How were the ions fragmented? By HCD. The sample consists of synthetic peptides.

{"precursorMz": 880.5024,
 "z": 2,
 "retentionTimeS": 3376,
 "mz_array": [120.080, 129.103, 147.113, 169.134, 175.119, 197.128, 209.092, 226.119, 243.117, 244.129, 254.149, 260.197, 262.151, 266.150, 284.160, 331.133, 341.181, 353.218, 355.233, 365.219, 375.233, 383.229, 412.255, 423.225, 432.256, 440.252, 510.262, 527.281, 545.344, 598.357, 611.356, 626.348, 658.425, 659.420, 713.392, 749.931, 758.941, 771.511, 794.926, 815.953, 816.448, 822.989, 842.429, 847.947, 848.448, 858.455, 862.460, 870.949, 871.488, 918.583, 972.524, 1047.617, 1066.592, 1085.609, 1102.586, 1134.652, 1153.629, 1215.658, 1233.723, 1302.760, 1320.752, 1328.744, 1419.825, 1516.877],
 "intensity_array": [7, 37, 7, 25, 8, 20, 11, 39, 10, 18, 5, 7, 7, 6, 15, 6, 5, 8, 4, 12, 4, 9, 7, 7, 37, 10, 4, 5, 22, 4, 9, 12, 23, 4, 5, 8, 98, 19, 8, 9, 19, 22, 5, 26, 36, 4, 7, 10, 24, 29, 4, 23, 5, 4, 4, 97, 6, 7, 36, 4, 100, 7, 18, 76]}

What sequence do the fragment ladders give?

The uncharged mass of the precursor at m/z 880.5024 (2+) is 1758.990 Da.

y ladder, starting at 19.018 for water plus a proton, read from the C-terminus:
y1 175.119: +156.101 = R
y2 262.151: +87.032 = S
y3 375.233: +113.082 = L/I
y4 432.256: +57.023 = G
y5 545.344: +113.088 = L/I
y6 658.425: +113.081 = L/I
y7 771.511: +113.086 = L/I
y8 918.583: +147.072 = F
y9 1047.617: +129.034 = E
y10 1134.652: +87.035 = S
y11 1233.723: +99.071 = V
y12 1320.752: +87.029 = S
y13 1419.825: +99.073 = V
y14 1516.877: +97.052 = P
Subtract the last y ion from the whole peptide (MH+): 243.12 = a gap that could be D + K, or G + W, or R + S

Beginning at a proton (1.007), read the b ions from the N-terminus:
b2 244.129: +243.122 = a gap that could be D + K, or R + S
b3 341.181: +97.052 = P
b4 440.252: +99.071 = V
b5 527.281: +87.029 = S
b6 626.348: +99.067 = V
b7 713.392: +87.044 = S
b8 842.429: +129.037 = E
b10 1102.586: +260.157 = a gap that could be F + L/I
b11 1215.658: +113.072 = L/I
b12 1328.744: +113.086 = L/I

Together the steps give (243.122 Da)PVSVSEFLLLGLSR, with each open stretch written as its mass. Each L may be isoleucine.

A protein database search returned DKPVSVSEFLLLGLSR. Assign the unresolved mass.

Gap 243.122 -> DK (243.122)
Whole peptide: calculated 1758.988 Da, measured 1758.990.

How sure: firm
Fragment ions: 120.080 is imm(F); 169.134 is int. PV-CO; 175.119 is y1; 197.128 is int. PV; 226.119 is b2-H2O; 244.129 is b2; 262.151 is y2; 266.150 is int. PVS-H2O; 284.160 is int. PVS; 341.181 is b3; 375.233 is y3; 383.229 is int. PVSV; 412.255 is a4; 423.225 is b4-NH3; 432.256 is y4; 440.252 is b4; 510.262 is b5-NH3; 527.281 is b5; 545.344 is y5; 598.357 is a6; 626.348 is b6; 658.425 is y6; 713.392 is b7; 749.931 is b14^2+; 758.941 is y14^2+; 771.511 is y7; 822.989 is y15^2+; 842.429 is b8; 871.488 is p-H2O^2+; 918.583 is y8; 1047.617 is y9; 1102.586 is b10; 1134.652 is y10; 1215.658 is b11; 1233.723 is y11; 1302.760 is y12-H2O; 1320.752 is y12; 1328.744 is b12; 1419.825 is y13; 1516.877 is y14